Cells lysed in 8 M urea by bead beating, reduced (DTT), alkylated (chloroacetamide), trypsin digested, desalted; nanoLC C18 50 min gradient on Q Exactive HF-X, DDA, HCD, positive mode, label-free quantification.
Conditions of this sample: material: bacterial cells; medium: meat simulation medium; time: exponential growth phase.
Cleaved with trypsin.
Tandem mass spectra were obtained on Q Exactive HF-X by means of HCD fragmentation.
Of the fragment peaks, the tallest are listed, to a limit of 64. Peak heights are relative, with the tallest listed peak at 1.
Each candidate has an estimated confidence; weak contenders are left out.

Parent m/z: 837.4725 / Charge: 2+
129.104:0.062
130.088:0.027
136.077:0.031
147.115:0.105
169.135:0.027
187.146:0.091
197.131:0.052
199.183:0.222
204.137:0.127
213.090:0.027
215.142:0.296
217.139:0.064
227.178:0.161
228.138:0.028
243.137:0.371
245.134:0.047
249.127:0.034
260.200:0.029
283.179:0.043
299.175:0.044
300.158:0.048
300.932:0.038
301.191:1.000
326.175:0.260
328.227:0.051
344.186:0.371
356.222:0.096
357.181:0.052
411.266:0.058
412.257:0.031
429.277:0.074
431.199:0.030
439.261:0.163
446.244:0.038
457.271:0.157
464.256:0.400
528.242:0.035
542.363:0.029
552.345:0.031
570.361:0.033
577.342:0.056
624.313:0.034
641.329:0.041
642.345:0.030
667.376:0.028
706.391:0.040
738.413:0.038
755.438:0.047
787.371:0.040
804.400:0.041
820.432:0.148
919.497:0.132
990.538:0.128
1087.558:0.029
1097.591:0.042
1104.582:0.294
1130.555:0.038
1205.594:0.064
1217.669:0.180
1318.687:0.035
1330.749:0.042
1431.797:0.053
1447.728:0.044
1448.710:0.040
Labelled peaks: 147.115 -> y1 +K, 204.137 -> y2 +G, 301.191 -> y3 +P, 464.256 -> y4 +Y, 577.342 -> y5 +I, 706.391 -> y6 +E, 820.432 -> y7 +N, 919.497 -> y8 +V, 990.538 -> y9 +A, 1104.582 -> y10 +N, 1217.669 -> y11 +L, 1330.749 -> y12 +L, 1431.797 -> y13 +T, 243.137 -> b2 +IE, 344.186 -> b3 +T, 457.271 -> b4 +L, 570.361 -> b5 +L, 755.438 -> b7 +NA, 1097.591 -> b10 +VNE, 129.104 -> y1-H2O, 130.088 -> y1-NH3, 283.179 -> y3-H2O, 446.244 -> y4-H2O, 1087.558 -> y10-NH3, 326.175 -> b3-H2O, 439.261 -> b4-H2O, 552.345 -> b5-H2O, 667.376 -> b6-NH3, 738.413 -> b7-NH3, 215.142 -> a2, 429.277 -> a4, 542.363 -> a5, 199.183 -> int LL-CO, 227.178 -> int LL, 228.138 -> int LN, 299.175 -> int LNA, 328.227 -> int TLL, 357.181 -> int NEI, 412.257 -> int LLNA, 136.077 -> imm(Y)
Assignment: IETLLNAVNEIYPGK
Match confidence: 0.99
Lower-ranked matches: none
Formula: C76H124N18O24
Calculated monoisotopic mass: 1672.9036 Da
Error: +16.0 ppm
Matched intensity: 83%
Bonds covered: 13 of 14